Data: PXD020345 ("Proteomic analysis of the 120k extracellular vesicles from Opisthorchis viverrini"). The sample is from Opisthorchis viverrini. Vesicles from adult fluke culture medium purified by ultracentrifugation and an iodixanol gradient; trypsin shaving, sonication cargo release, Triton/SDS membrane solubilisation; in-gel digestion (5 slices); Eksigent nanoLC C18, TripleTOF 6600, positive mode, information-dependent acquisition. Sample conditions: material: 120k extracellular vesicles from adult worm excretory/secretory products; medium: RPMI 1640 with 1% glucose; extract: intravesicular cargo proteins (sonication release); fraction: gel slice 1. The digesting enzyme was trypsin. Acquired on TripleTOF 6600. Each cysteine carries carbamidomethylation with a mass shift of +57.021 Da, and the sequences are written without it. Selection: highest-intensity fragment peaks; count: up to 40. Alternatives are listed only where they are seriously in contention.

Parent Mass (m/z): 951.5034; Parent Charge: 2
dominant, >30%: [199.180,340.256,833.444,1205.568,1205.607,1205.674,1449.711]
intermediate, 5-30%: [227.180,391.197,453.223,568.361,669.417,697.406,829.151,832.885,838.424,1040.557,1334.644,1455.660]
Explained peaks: y3 391.20 | y7 833.44 | y11 1205.61 | y12 1334.64 | y13 1449.71 | y15++ 838.42 | b2 227.18 | b3 340.26 | b5 568.36 | b6 697.41 | a2 199.18 | a6 669.42
Possible sequences:
1. LLLLDEPTSSLDTISER | good, 90%
Mods: none; Matched intensity: 69%; Order not fixed by the main ion series: P7-S10, L11-I14, S15-R17